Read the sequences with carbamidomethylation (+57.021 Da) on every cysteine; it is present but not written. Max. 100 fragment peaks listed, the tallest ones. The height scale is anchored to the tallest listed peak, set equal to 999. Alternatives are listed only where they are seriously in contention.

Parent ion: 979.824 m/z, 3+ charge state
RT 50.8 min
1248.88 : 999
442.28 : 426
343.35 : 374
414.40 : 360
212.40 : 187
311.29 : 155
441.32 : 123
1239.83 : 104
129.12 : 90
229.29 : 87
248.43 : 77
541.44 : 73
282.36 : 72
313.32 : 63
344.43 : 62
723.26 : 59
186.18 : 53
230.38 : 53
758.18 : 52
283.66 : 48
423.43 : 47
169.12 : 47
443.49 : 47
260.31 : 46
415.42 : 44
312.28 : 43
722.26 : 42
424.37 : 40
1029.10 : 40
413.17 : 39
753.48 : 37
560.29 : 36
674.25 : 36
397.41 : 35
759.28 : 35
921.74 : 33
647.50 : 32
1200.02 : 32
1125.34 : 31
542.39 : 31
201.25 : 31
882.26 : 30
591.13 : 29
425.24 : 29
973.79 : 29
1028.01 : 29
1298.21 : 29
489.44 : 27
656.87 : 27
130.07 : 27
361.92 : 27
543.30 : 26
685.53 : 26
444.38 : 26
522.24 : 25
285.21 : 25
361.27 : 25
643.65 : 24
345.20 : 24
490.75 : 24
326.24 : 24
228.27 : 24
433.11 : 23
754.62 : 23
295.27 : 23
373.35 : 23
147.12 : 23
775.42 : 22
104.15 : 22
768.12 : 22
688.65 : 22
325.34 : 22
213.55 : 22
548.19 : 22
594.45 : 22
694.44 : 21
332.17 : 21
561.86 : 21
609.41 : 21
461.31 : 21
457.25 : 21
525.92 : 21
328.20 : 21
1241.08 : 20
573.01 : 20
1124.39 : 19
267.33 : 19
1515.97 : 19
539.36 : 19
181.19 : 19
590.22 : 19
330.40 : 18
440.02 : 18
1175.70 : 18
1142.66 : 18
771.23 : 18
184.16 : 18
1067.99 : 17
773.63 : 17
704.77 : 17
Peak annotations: 248.43 y2, 361.27 y3, 489.44 y4, 753.48 y6, 921.74 y8, 758.18 y13(2+), 1248.88 y22(2+), 229.29 b2, 343.35 b3, 442.28 b4, 129.12 y1-H2O, 1239.83 y22-H2O(2+), 325.34 b3-H2O, 326.24 b3-NH3, 201.25 a2, 414.40 a4, 754.62 y6 isotope
Match: MPNVPN[Deamidated]TQPAIMKPTEEHPAYTQITK (45%); or MPNVPNTQ[Deamidated]PAIMKPTEEHPAYTQITK (25%); or MPNVPNTQPAIMKPTEEHPAYTQITK via the M+1 peak (10%)
Protein match: Secretory carrier-associated membrane protein 1 (Scamp1, Q8K021)
Protein positions: 53-78
Taxon: Mus musculus

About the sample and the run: Species in the dataset: Homo sapiens and Mus musculus. Sample conditions: genotype: Abca4-/-Rdh8-/- double knockout; material: retina. Proteins were digested with trypsin. Acquisition: HCD on Orbitrap Fusion Lumos. The fragment scans are low resolution (about ±0.5 m/z).